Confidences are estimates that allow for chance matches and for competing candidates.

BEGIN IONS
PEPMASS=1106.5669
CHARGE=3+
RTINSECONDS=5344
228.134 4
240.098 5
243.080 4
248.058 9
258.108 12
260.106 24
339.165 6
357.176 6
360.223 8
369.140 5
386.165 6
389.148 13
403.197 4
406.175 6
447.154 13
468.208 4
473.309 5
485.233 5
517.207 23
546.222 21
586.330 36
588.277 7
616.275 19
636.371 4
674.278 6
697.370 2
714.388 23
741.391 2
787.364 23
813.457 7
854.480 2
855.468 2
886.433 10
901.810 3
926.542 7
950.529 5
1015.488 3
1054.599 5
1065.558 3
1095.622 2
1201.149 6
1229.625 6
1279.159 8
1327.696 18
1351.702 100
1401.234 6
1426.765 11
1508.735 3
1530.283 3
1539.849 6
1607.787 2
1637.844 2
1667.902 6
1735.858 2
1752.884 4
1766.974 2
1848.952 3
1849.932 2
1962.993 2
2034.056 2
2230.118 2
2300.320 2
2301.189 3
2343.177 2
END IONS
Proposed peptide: MQEQVPGFTPGLAILQVGDRDDSNLYINVK
Assignment confidence: 90%
Alternatives: none in contention
PTMs: none | Theoretical neutral mass: 3316.6762 Da | Intensity explained: 51% | Cleavages seen: 14 of 29 | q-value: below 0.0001 | Protein: C-1-tetrahydrofolate synthase, cytoplasmic (Mthfd1, Q922D8) | Position in protein: 27-56 | Protein's organism: Mus musculus | Residues whose order the peaks leave open: M1-Q2, P6-F8, T9-I14, G18-D21, S23-L25, N28-K30
Labelled peaks:
y25++	1351.702
b2+	260.106
b4+	517.207
b5+	616.275
b3+	389.148
internal-QE	258.108
y3+	360.223
a5+	588.277
internal-QEQ	386.165
y22++	1201.149
internal-EQV	357.176
internal-EQV-H2O	339.165
y26++	1401.234
y8+	950.529
y4+	473.309
internal-QE-H2O	240.098
internal-QEQV	485.233
internal-PGFT	403.197
b2-NH3+	243.080
y5+	636.371
internal-QV	228.134
y9+	1065.558
y16+	1848.952
y13+	1508.735
y14+	1607.787
y15+	1735.858

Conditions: Sample source (organism): Mus musculus. Sample conditions: material: nuclear extract; extract: GFP-trap immunoprecipitate. Cleavage enzyme: trypsin. The instrument was Q Exactive HF-X, and the fragmentation method was HCD.